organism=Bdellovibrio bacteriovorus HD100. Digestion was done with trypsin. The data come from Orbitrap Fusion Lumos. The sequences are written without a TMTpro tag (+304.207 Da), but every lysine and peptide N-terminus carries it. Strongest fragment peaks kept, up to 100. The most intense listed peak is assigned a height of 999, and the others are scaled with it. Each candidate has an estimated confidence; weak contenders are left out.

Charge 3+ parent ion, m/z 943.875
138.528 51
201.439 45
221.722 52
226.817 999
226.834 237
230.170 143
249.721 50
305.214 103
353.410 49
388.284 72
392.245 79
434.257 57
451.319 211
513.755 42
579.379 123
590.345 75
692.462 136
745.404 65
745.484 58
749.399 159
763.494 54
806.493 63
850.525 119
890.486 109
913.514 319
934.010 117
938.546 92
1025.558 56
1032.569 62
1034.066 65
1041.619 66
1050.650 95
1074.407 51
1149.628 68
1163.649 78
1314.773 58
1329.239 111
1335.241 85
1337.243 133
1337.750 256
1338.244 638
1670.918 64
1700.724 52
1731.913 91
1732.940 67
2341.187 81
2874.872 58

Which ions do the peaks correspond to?
451.319 is y1+, 579.379 is y2+, 692.462 is y3+, 763.494 is y4+, 850.525 is y5+, 1050.650 is y7+, 590.345 is y8++, 806.493 is y9++, 392.245 is b1+, 749.399 is b4+, 890.486 is b11++, 934.010 is b12++, 1034.066 is b14++, 745.484 is y4-H2O+, 1025.558 is b14-NH3++, 305.214 is cleaved tag

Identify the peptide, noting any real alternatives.
SLEDNGNAIKESISALQK (prob. 99%)